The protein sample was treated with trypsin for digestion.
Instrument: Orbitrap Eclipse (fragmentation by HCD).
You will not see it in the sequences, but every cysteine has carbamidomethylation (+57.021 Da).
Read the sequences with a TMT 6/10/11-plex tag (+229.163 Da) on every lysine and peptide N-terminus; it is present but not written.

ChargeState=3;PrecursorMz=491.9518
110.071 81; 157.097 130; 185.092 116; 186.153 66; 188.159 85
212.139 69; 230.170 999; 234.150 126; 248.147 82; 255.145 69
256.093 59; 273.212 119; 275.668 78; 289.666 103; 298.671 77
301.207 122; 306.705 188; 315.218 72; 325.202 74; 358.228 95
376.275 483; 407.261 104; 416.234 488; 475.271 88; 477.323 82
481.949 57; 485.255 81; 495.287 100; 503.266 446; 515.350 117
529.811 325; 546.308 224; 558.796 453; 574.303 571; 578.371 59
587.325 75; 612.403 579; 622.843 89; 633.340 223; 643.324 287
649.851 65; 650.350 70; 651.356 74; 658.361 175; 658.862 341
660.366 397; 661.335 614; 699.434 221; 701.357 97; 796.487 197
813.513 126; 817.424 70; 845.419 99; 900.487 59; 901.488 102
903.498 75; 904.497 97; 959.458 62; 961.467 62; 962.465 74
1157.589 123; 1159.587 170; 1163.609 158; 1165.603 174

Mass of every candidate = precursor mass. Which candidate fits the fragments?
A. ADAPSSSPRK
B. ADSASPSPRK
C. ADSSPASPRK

Answer B: ADSASPSPRK.

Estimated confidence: 99%
Identified fragments:
int. SP-CO 157.097
int. SP 185.092
intact tag 230.170
a1 273.212
b1 301.207
y3-NH3++ 306.705
y3++ 315.218
y1 376.275
y5++ 407.261
b2 416.234
a3 475.271
b3-H2O 485.255
b3 503.266
y2-NH3 515.350
y8++ 529.811
a4 546.308
b4 574.303
y9++ 587.325
y3-NH3 612.403
a5 633.340
b5-H2O 643.324
b5 661.335
y4-NH3 699.434
y5-NH3 796.487
y5 813.513
a7 817.424
b7 845.419